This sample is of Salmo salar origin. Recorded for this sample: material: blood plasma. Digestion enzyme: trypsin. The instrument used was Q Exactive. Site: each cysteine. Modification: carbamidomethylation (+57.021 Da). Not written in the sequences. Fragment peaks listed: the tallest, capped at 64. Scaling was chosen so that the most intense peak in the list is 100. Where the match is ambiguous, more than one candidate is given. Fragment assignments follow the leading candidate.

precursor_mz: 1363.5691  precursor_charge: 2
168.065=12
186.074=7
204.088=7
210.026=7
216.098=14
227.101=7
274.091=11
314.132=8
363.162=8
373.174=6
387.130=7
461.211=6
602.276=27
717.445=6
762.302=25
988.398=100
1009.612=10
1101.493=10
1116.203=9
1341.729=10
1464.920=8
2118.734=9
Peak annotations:
602.276: y_5
762.302: y_6 +C
988.398: y_8 +PE
1101.493: y_9 +L
216.098: b_2 +SQ
363.162: b_3 +F
373.174: y_3-17
227.101: internal-PE
314.132: internal-PES
387.130: internal-PEC
Rank 1: SQFPESWMWEDTTLPECPDQDK - 0.90
Precursor mass error: -2.8 ppm
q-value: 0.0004
Residues the ladder does not order: S1-Q2, P4-T13, P15-E16, P18-K22